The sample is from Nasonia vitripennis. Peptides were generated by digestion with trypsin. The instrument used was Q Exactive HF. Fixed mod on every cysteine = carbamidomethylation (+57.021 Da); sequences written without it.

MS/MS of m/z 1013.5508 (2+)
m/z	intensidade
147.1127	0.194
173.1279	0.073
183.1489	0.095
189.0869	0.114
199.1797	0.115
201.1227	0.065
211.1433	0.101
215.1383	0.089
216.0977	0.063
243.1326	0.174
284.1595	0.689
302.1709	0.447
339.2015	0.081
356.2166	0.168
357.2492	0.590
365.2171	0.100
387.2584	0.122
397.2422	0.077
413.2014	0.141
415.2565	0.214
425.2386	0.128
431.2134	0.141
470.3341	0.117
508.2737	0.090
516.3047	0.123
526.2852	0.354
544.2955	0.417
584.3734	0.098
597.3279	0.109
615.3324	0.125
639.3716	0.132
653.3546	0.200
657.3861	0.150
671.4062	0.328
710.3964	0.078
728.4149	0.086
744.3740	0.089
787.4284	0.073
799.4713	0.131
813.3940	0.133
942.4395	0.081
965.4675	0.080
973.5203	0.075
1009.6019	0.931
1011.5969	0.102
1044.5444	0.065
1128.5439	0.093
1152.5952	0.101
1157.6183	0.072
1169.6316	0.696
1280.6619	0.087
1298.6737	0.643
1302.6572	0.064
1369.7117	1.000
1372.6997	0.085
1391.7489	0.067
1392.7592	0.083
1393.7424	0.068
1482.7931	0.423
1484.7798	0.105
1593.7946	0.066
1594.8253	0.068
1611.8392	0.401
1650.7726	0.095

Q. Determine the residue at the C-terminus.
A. K (lysine).

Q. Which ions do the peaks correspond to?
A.
147.1127  y1
357.2492  y3
470.3341  y4
584.3734  y5
671.4062  y6
799.4713  y7
1009.6019  y9
1169.6316  y10
1298.6737  y11
1369.7117  y12
1482.7931  y13
1611.8392  y14
189.0869  b2
302.1709  b3
415.2565  b4
544.2955  b5
657.3861  b6
728.4149  b7
1152.5952  y10-17
1280.6619  y11-18
1594.8253  y14-17
284.1595  b3-18
397.2422  b4-18
526.2852  b5-18
639.3716  b6-18
387.2584  a4
516.3047  a5
173.1279  int(SL-28)
183.1489  int(PL-28)
201.1227  int(SL)
211.1433  int(PL)
215.1383  int(IE-28)
216.0977  int(QS)
243.1326  int(IE)
339.2015  int(PLQ)
356.2166  int(LIE)

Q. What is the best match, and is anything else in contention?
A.
- TSLIEIAECPLQSNLPIK [99%]

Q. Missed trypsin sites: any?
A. No.